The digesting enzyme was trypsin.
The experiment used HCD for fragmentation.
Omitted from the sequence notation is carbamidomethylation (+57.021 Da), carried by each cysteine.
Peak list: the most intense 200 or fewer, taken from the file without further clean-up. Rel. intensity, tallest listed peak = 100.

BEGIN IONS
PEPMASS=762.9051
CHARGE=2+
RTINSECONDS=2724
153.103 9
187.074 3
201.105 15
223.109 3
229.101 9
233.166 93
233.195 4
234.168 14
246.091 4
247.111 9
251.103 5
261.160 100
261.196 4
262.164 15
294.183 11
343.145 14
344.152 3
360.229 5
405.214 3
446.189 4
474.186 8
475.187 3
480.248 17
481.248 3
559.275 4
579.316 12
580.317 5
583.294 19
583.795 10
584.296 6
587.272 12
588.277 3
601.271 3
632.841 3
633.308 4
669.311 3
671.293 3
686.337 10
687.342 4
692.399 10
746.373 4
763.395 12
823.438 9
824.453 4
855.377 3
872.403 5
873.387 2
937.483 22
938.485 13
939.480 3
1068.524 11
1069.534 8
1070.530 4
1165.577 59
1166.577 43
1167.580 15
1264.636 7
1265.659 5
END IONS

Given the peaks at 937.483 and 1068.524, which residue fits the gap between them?
Between the peaks lies a gap of 131.041, matching methionine (M), for which the residue mass is 131.040.

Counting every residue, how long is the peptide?
The peptide has 13 residues.

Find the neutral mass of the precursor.
1523.796 Da. Working: subtract the proton mass 1.00728 from the m/z, then multiply by 2.

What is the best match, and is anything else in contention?
FLVPMNMLVGEFK [high, 99%]

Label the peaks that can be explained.
  261.160 b2
  233.166 a2
  1165.577 y10
  1166.577 y10 isotope
  937.483 y8
  583.294 y10++
  480.248 y4
  1167.580 y10 2nd isotope
  201.105 internal-PM-CO
  262.164 b2 isotope
  234.168 a2 isotope
  343.145 internal-PMN
  938.485 y8 isotope
  579.316 y5
  587.272 internal-PMNML
  294.183 y2
  1068.524 y9
  583.795 y10++ isotope
  686.337 internal-PMNMLV
  692.399 y6
  823.438 y7
  229.101 internal-PM
  474.186 internal-PMNM
  1069.534 y9 isotope
  1264.636 y11
  584.296 y10++ 2nd isotope
  360.229 b3
  580.317 y5 isotope
  246.091 internal-MN
  687.342 internal-PMNMLV isotope
  1070.530 y9 2nd isotope
  475.187 internal-PMNM isotope
  481.248 y4 isotope
  588.277 internal-PMNML isotope
  344.152 internal-PMN isotope
  187.074 internal-GE
  405.214 y3-H2O